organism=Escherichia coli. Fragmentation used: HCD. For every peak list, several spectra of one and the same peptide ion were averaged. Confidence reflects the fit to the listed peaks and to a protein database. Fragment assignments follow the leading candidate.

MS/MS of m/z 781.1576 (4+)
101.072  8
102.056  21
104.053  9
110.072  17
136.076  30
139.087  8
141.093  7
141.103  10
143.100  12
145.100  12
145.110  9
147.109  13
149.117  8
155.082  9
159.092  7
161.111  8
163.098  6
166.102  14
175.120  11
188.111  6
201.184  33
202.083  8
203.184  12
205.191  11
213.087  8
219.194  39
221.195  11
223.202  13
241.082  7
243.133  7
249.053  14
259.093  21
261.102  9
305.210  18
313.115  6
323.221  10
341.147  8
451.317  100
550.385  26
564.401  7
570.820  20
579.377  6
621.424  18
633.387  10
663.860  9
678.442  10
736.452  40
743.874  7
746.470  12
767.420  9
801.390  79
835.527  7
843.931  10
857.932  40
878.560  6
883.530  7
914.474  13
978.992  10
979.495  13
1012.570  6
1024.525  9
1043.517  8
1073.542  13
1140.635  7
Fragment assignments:
  101.072 Imm-Q
  102.056 Imm-E
  110.072 Imm-H
  159.092 Imm-W
  202.083 int NS
  241.082 int EE-H2O
  243.133 int LE
  259.093 int EE
  305.210 cleaved tag
  451.317 y1
  550.385 y2
  570.820 b7^2
  621.424 y3
  633.387 b3
  663.860 b8^2
  736.452 y4
  743.874 b9^2
  746.470 b4
  801.390 b10^2
  835.527 y5
  857.932 b11^2
  883.530 b5
  914.474 b12^2
  978.992 b13^2
  979.495 b13^2+i
  1012.570 b6
  1043.517 b14^2
  1140.635 b7
Rank 1: [iTRAQ8plex]-NTLLHEQWC[Carbamidomethyl]DLLEENSVDAVK[iTRAQ8plex]
Estimated probability: 99%
Lower-ranked matches: nothing close
Elemental formula: C122[13C]14H217N35[15N]2O44S | Calculated monoisotopic mass: 3120.6011 Da | Matched intensity: 57% | Cleavages seen: 17 of 20 | Protein: DNA-directed RNA polymerase subunit beta' (rpoC, P0A8T7) | Residues: 861-881 | Organism: Escherichia coli | Order not shown by the fragments: N1-L3, N15-S16